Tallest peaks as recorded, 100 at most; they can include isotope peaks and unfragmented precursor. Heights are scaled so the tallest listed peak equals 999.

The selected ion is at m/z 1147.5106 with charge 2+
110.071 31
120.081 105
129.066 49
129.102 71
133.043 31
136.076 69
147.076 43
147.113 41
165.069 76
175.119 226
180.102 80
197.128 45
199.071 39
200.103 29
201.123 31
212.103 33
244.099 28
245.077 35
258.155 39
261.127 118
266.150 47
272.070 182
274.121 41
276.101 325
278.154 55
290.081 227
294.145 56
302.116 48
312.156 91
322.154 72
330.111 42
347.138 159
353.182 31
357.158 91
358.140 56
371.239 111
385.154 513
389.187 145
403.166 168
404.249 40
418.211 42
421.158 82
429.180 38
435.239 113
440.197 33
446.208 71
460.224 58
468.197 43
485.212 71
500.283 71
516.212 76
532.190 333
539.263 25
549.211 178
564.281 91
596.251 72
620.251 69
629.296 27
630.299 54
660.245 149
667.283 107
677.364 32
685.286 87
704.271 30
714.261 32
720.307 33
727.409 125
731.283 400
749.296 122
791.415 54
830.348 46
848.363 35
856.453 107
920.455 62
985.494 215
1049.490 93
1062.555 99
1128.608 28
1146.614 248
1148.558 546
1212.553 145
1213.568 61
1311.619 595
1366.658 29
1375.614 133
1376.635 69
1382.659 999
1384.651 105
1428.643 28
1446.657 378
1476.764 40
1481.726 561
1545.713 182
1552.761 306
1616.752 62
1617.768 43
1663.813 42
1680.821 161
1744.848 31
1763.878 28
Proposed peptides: {"EC[Carbamidomethyl]LM[Oxidation]QAVAYYEENLELM[Oxidation]R": "99%"}
Modifications: carbamidomethylation on C2, oxidation on M4 and oxidation on M17
Chemical formula: C97H152N24O34S3
Calculated monoisotopic mass: 2293.0065 Da
Matched intensity: 71%
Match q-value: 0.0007
Protein match: G-protein-signaling modulator 2 (LOC118268803, A0A2H1WJV0)
Position in protein: 175-192
Protein's organism: Spodoptera frugiperda
Assignments:
ion	m/z
y1	175.119
y2	322.154
y3	435.239
y4	564.281
y5	677.364
y6	791.415
y7	920.455
y8	1049.490
y9	1212.553
y10	1375.614
y11	1446.657
y12	1545.713
y13	1616.752
y14	1744.848
b2	290.081
b3	403.166
b6	749.296
b7	848.363
y2-CH4SO	258.155
y3-CH4SO	371.239
y3-NH3	418.211
y4-CH4SO	500.283
y6-CH4SO	727.409
y7-CH4SO	856.453
y8-CH4SO	985.494
y9-CH4SO	1148.558
y10-CH4SO	1311.619
y11-CH4SO	1382.659
y11-H2O	1428.643
y12-CH4SO	1481.726
y13-CH4SO	1552.761
y14-CH4SO	1680.821
b2-H2O	272.070
b3-H2O	385.154
b4-H2O	532.190
b5-H2O	660.245
b6-H2O	731.283
b7-H2O	830.348
int(M[Oxidation]QA)	347.138
int(LM[Oxidation]Q)	389.187
int(C[Carbamidomethyl]LM[Oxidation])	421.158
int(M[Oxidation]QAV)	446.208
int(LM[Oxidation]QA)	460.224
imm(C(cam))	133.043
imm(Y)	136.076
y13 M+1	1617.768

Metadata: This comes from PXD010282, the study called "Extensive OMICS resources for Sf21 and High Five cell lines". The study covers Spodoptera frugiperda and Trichoplusia ni. Sample details: strain: Sf21; material: cells; extract: tryptic peptides, high pH reversed-phase prefractionated; method: MaxQuant Andromeda peak list, HCD FTMS. Proteolysis: trypsin. Peaks come from MaxQuant's processed lists, in which most multiply charged fragments are given as 1+.